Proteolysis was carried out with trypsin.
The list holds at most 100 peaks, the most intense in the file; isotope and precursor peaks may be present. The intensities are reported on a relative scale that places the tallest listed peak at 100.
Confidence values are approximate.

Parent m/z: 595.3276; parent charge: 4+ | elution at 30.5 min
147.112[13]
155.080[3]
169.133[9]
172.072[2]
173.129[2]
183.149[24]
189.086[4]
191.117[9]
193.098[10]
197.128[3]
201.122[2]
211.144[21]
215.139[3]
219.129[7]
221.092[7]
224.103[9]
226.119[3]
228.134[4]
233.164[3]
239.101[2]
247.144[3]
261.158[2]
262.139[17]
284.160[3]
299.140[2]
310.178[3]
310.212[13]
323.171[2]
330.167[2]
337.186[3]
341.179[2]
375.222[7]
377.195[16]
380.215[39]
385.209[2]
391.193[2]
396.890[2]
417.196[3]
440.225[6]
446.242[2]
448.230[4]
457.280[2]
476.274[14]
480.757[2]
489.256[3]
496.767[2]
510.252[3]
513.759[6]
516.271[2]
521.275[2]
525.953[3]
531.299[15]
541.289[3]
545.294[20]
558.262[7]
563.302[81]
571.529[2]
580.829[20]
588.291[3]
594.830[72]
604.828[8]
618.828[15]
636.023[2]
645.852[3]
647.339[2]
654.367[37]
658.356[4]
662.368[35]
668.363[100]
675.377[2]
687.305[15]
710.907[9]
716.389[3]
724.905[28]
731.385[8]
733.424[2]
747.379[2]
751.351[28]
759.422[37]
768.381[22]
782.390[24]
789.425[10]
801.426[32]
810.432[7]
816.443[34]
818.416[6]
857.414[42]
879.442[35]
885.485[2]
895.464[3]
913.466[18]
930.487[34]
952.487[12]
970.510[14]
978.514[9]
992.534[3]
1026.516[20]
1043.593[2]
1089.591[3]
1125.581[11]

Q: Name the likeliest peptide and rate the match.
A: YGRPGGYKPIVFINGPVSTLDK 99%

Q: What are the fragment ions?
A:
y1: 147.112
y2: 262.139
y3: 375.222
y4: 476.274
y5: 563.302
y6: 662.368
y7: 759.422
y7++: 380.215
y8: 816.443
y9: 930.487
b2: 221.092
b3: 377.195
b6: 588.291
b7: 751.351
b8: 879.442
b8++: 440.225
b10: 1089.591
b10++: 545.294
b11+++: 396.890
b12++: 668.363
b13++: 724.905
b15++: 810.432
y6-NH3++: 323.171
y9-NH3: 913.466
b13-NH3++: 716.389
b15-H2O++: 801.426
a2: 193.098
internal PG: 155.080
internal PV-CO: 169.133
internal NG: 172.072
internal PI-CO: 183.149
internal ST: 189.086
internal PV: 197.128
internal PI: 211.144
internal TL: 215.139
internal IN: 228.134
internal FI-CO: 233.164
internal VF: 247.144
internal FI: 261.158
internal PVS: 284.160
internal PIV: 310.212
internal TLD: 330.167
internal GPVS: 341.179
internal PVST: 385.209
internal STLD: 417.196
internal GYKP: 446.242
internal PIVF: 457.280

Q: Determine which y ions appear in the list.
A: y1, y2, y3, y4, y5, y6, y7, y8 and y9.

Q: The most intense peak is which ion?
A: Peak at m/z 668.363, assigned b12++: the first 12 residues (YGRPGGYKPIVF), charge 2+.

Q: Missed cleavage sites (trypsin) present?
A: No site was missed.